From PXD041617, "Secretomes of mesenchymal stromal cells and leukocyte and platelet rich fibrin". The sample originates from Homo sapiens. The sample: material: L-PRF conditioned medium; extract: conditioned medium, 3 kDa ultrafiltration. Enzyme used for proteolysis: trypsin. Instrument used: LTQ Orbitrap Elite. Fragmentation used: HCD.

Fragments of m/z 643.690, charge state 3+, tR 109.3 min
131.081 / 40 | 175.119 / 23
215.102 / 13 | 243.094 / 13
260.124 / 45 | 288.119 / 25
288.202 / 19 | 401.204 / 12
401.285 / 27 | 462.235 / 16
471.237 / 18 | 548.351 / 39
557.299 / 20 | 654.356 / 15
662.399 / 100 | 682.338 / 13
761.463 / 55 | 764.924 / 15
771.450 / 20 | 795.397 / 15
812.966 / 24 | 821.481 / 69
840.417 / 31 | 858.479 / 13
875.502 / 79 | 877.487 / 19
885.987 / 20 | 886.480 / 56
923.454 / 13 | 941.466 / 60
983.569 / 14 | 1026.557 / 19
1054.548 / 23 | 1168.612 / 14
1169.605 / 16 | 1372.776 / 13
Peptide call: [+57.0215]-TELRPGETLNVNFLLR - 0.80; else TE[+57.0215]LRPGETLNVNFLLR - 0.05
Localization is not certain.
Protein: Complement C3 (C3, P01024) | Measured neutral mass: 1928.048 Da
Fragment annotation for the first candidate:
ion	m/z
y1	175.119
y2	288.202
y3	401.285
y4	548.351
y5	662.399
y6	761.463
y7	875.502
y12	1372.776
y13^2+	764.924
y14^2+	821.481
y15^2+	885.987
b2	288.119
b3	401.204
b4	557.299
b5	654.356
b7	840.417
b8	941.466
b8^2+	471.237
b9	1054.548
b10	1168.612
y7-NH3	858.479
y14-NH3^2+	812.966
y15-NH3^2+	877.487
b8-H2O	923.454
b8-H2O^2+	462.235
a1	131.081
a2	260.124
a9	1026.557